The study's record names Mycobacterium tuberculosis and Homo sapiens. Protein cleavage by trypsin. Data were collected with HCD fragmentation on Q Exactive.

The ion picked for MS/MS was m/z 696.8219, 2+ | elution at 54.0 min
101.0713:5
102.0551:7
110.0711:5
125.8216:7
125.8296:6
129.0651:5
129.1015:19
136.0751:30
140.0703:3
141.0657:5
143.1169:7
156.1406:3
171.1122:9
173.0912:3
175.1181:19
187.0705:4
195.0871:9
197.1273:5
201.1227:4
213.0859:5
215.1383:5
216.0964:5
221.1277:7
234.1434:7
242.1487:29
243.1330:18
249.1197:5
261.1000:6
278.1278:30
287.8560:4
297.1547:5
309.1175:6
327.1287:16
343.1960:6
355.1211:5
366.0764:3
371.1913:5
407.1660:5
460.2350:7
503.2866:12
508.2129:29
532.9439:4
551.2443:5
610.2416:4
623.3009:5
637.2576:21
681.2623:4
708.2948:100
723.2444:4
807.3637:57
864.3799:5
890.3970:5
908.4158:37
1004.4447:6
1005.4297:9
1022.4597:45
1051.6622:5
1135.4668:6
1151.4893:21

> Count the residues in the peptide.
The peptide has 13 residues.

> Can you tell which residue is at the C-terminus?
Arginine (R)

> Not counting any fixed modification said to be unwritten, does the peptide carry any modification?
No.

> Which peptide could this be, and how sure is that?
{"AGLENTVAETECR": 0.99}

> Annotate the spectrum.
y1 (175.12) | y2 (278.13) | y3 (407.17) | y4 (508.21) | y5 (637.26) | y6 (708.29) | y7 (807.36) | y8 (908.42) | y9 (1022.46) | y10 (1151.49) | b2 (129.07) | b3 (242.15) | b4 (371.19) | y2-NH3 (261.10) | y8-H2O (890.40) | y9-H2O (1004.44) | y9-NH3 (1005.43) | a2 (101.07) | a4 (343.20) | GL-CO internal (143.12) | GL internal (171.11) | TV internal (201.12) | LE-CO internal (215.14) | NT internal (216.10) | LE internal (243.13) | imm E (102.06)

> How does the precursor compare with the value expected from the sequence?
Expected m/z 696.8248; deviation -4.2 ppm.

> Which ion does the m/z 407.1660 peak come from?
m/z 407.1660 corresponds to y3, i.e. the last 3 residues (ECR), charge 1+.